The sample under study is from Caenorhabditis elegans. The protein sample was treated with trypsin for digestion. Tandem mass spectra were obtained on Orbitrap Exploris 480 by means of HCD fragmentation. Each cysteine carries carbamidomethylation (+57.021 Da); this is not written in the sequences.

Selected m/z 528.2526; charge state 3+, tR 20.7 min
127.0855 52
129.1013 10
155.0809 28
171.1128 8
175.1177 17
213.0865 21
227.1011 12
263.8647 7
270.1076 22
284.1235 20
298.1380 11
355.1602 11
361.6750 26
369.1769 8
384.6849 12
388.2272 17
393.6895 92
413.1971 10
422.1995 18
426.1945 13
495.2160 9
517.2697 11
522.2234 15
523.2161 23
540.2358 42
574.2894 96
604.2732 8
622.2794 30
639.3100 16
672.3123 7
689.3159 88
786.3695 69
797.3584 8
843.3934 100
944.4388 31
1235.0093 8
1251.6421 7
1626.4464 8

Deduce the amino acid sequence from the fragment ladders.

With m/z 528.2526 and charge 3+, the precursor has a neutral mass of 1581.736 Da.

y series, C-terminal residue first, counted from water plus a proton (19.018):
y1 175.1177: +156.0999 = R
y3 388.2272: +213.1095 = possibly G + R, or N + V
y4 517.2697: +129.0425 = E
y5 574.2894: +57.0197 = G
y6 689.3159: +115.0265 = D
y7 786.3695: +97.0536 = P
y8 843.3934: +57.0239 = G
y9 944.4388: +101.0454 = T
Last y ion to MH+: 638.30 = a gap, left open

b ladder from the N-terminus, baseline proton = 1.007:
b2 155.0809: +154.0736 = possibly G + P
b3 284.1235: +129.0426 = E
b4 355.1602: +71.0367 = A
b5 426.1945: +71.0343 = A
b6 540.2358: +114.0413 = N
b7 639.3100: +99.0742 = V

These steps get as far as <154.0736>EAANVTGPDGE<213.1095>R, leaving the gaps open.

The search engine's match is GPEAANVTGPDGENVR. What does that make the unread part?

154.0736 = GP (calculated 154.074)
213.1095 = NV (calculated 213.111)
Total: 1581.738 Da calculated, 1581.736 Da from the precursor.

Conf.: confident, 99%
Fragment assignments: 127.0855: a2; 155.0809: b2; 175.1177: y1; 213.0865: int(PD); 227.1011: int(PE); 270.1076: int(GPD); 284.1235: b3; 298.1380: int(PEA); 355.1602: b4; 369.1769: int(PEAA); 384.6849: y7-H2O++; 388.2272: y3; 393.6895: y7++; 413.1971: y8-H2O++; 422.1995: y8++; 426.1945: b5; 517.2697: y4; 522.2234: b6-H2O; 523.2161: b6-NH3; 540.2358: b6; 574.2894: y5; 622.2794: b7-NH3; 639.3100: b7; 689.3159: y6; 786.3695: y7; 843.3934: y8; 944.4388: y9